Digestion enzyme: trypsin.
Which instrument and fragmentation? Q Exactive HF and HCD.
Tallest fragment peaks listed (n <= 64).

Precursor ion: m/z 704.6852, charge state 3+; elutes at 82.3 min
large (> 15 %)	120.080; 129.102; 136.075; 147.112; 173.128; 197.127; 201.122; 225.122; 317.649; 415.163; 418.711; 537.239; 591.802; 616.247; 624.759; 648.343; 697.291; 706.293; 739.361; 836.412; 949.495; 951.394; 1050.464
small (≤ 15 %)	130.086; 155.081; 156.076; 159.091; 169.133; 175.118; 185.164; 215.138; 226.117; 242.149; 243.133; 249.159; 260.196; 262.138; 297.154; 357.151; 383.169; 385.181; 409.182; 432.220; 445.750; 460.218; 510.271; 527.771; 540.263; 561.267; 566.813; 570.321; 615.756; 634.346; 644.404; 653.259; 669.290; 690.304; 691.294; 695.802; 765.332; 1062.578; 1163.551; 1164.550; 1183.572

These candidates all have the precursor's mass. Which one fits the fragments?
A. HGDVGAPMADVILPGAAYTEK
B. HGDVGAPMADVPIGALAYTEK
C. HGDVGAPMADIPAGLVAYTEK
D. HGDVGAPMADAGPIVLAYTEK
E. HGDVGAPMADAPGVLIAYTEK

HGDVGAPMADVILPGAAYTEK, labeled A.

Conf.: firm, 99%
Peaks accounted for:
129.102 → y1-H2O
130.086 → y1-NH3
136.075 → Imm-Y
147.112 → y1
155.081 → internal PG
226.117 → internal GAP
297.154 → internal PGAA
317.649 → b7++
383.169 → b8++
409.182 → b4
415.163 → internal PMAD
418.711 → y8++
460.218 → internal PGAAY
537.239 → b6
540.263 → y4
561.267 → internal PGAAYT
739.361 → y7
765.332 → b8
836.412 → y8
949.495 → y9
951.394 → b10
1050.464 → b11
1062.578 → y10
1163.551 → b12
1164.550 → b12 13C